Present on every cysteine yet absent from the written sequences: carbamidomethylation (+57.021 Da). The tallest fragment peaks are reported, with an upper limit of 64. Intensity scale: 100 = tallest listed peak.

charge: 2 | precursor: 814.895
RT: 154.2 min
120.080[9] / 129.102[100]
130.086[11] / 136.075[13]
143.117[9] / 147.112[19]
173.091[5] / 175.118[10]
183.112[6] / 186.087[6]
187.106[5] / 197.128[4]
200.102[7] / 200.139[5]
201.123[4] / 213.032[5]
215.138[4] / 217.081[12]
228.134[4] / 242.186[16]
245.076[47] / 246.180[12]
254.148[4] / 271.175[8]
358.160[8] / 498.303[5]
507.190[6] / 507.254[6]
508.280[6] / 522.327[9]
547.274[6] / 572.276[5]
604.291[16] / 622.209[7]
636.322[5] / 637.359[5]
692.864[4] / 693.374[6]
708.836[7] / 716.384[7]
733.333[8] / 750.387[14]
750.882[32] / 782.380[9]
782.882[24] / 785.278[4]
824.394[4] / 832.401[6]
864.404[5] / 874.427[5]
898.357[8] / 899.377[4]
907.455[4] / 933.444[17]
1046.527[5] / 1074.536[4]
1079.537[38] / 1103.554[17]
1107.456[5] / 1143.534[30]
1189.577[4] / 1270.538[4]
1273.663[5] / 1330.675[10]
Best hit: DELKPFM[+15.9949]DDYLVK
Probability correct: 0.99
Monoisotopic mass: 1627.7804 Da; Bonds covered: 8 of 12; Source protein: Apolipoprotein A-Ib (apoa1b, A0A0R4IKF0); Taxon: Danio rerio
Ion assignments: 147.112 y1 +K | 246.180 y2 +V | 522.327 y4 +YL | 637.359 y5 +D | 1143.534 y9 | 572.276 y9++ | 636.322 y10++ +K | 692.864 y11++ +L | 245.076 b2 +DE | 358.160 b3 +L | 1107.456 b9 | 1270.538 b10 +Y | 129.102 y1-H2O | 130.086 y1-NH3 | 1079.537 y9-CH4SO | 733.333 b12-NH3++ | 217.081 a2 | 507.190 internal-PFM[+15.9949]D | 785.278 internal-PFM[+15.9949]DDY | 120.080 imm. F | 136.075 imm. Y

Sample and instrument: Organism of origin: Danio rerio. Sample conditions: material: whole brain homogenate. Proteins were cut into peptides with trypsin. Instrument of acquisition: Q Exactive.